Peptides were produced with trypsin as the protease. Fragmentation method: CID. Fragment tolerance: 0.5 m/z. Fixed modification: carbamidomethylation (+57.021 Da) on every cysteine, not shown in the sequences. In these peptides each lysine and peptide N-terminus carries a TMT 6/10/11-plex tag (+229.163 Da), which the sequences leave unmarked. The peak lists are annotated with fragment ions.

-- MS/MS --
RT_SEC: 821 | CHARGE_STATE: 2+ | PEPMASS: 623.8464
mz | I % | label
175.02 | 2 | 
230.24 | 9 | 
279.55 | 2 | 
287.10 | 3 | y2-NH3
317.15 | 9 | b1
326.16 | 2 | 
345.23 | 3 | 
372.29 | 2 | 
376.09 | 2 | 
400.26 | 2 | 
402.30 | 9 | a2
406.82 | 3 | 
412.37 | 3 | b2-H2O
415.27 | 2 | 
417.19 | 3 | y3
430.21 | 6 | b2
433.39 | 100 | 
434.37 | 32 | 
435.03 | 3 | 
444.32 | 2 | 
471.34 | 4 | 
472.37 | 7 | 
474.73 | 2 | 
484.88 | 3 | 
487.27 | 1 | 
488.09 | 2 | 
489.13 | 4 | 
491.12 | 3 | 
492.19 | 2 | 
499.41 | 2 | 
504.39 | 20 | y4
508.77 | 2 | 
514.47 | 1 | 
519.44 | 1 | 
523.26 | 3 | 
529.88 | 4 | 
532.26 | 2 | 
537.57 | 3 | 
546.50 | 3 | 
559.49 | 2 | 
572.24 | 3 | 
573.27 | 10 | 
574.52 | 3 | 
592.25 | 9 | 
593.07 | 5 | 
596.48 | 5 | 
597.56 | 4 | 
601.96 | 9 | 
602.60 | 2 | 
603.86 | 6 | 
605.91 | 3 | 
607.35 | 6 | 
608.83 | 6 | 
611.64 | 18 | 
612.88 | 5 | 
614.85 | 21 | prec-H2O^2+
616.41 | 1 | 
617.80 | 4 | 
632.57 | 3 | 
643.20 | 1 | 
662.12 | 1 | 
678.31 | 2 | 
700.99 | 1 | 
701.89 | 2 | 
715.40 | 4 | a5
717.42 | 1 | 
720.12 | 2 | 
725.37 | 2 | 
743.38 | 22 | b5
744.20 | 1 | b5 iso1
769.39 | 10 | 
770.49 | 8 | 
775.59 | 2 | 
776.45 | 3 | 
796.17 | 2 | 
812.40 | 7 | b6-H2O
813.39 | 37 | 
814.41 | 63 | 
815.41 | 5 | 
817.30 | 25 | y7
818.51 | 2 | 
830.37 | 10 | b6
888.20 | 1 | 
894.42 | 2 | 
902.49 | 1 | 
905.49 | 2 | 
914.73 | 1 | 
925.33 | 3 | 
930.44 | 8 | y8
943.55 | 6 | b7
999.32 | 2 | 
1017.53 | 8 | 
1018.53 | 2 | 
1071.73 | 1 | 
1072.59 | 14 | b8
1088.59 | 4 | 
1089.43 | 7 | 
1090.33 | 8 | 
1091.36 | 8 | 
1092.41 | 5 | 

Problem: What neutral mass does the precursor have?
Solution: Multiplying (m/z − 1.00728) by 2 gives a neutral mass of 1245.678 Da.

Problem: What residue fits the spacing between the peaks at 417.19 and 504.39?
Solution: The step is 87.20; serine (S) has residue mass 87.03 and matches it.

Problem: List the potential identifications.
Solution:
1) SLPSESLER (confidence 99%)

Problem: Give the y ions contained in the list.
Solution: y3, y4, y7 and y8.

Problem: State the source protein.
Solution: DENN domain-containing protein 4C (Dennd4c, A6H8H2, Mus musculus), residues 1874 to 1882.

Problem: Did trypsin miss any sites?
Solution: Count: 0.